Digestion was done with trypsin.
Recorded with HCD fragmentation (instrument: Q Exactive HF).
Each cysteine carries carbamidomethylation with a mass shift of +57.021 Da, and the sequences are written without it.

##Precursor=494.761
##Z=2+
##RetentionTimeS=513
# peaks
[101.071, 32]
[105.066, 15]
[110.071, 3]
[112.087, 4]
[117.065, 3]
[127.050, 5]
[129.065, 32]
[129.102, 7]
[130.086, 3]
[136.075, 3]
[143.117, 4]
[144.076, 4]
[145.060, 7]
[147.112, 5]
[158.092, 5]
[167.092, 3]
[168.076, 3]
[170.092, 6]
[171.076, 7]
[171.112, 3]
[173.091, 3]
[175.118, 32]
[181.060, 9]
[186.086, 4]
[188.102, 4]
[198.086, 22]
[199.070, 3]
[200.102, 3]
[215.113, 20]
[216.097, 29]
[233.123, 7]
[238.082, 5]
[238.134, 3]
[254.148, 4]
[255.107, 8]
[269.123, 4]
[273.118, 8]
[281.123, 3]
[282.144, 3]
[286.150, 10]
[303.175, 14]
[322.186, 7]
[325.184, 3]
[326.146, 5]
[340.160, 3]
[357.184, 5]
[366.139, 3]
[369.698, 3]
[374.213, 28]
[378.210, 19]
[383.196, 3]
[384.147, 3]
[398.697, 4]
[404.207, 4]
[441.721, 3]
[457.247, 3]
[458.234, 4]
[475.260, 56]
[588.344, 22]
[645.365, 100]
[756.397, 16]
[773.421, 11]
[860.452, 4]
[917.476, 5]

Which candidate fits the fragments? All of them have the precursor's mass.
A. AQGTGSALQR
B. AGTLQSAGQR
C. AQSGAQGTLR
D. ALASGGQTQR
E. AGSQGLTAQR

It's E: AGSQGLTAQR. Matching b and y ions: 4 for A, 5 for B, 4 for C, 4 for D and 11 for E.

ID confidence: 0.99
Peak identities:
a2 101.071
imm. R-NH3 112.087
internal-GS-CO 117.065
internal-GS-H2O 127.050
b2 129.065
internal-GL-CO 143.117
internal-GS 145.060
y1-NH3 158.092
internal-GL 171.112
internal-TA 173.091
y1 175.118
internal-QG 186.086
a3 188.102
b3-H2O 198.086
internal-AQ 200.102
b3 216.097
internal-GSQ-H2O 255.107
internal-GSQ 273.118
y2-NH3 286.150
y2 303.175
b4-H2O 326.146
y3-NH3 357.184
y3 374.213
y7-H2O(2+) 378.210
b5-NH3 384.147
y4-H2O 457.247
y4-NH3 458.234
y4 475.260
y5 588.344
y6 645.365
y7-NH3 756.397
y7 773.421
y8 860.452
y9 917.476